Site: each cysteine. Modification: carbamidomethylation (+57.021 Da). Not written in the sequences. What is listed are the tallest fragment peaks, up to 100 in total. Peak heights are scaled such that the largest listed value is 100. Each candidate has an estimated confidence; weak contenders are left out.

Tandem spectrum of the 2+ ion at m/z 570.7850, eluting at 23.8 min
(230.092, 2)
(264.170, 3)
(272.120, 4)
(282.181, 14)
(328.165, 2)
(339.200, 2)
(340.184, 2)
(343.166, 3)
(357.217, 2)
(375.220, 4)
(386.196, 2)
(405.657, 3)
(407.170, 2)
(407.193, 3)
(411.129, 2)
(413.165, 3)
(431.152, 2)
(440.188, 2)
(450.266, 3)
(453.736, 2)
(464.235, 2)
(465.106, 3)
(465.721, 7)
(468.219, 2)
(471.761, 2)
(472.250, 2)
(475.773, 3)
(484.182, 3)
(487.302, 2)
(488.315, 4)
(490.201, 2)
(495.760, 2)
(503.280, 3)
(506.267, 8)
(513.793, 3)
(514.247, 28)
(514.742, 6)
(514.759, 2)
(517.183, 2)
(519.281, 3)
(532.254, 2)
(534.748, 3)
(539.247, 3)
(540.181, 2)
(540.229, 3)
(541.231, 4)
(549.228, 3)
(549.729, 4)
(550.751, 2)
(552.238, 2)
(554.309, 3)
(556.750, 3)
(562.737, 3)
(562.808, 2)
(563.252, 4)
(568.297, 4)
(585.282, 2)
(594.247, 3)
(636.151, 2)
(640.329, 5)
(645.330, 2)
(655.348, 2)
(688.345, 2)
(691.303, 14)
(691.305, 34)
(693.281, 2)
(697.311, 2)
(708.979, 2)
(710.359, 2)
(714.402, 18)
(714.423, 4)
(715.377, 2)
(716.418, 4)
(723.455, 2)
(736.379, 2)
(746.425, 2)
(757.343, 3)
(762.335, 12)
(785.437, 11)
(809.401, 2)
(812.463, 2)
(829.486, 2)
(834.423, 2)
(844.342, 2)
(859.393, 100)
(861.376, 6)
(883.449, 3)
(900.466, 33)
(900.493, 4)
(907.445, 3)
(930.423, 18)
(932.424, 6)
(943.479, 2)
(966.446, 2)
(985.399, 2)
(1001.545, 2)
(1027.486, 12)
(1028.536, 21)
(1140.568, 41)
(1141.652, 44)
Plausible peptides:
1. LPAPAPCMQR: confident
Molecular formula: C48H81N15O13S2
Explained intensity: 40%
From protein: aldehyde dehydrogenase (NAD(+)) (CCNA_01274, A0A0H3C7Q9)
Position in protein: 384-393
Observed mass: 1139.555 Da
Fragment assignments: [(264.17, "b3-H2O"), (282.18, "b3"), (450.27, "b5"), (465.72, "y8^2+"), (514.25, "y9^2+"), (594.25, "y4"), (691.30, "y5"), (762.34, "y6"), (859.39, "y7"), (930.42, "y8"), (966.45, "b9"), (1027.49, "y9"), (1140.57, "precursor")]

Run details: Sample from Caulobacter vibrioides NA1000. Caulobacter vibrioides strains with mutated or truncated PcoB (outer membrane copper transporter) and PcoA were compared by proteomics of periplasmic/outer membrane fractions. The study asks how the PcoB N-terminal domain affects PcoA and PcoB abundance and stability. The sample: strain: NA1000; medium: PYE. Peptides were produced with trypsin as the protease. The experiment used timsTOF Pro as its mass spectrometer.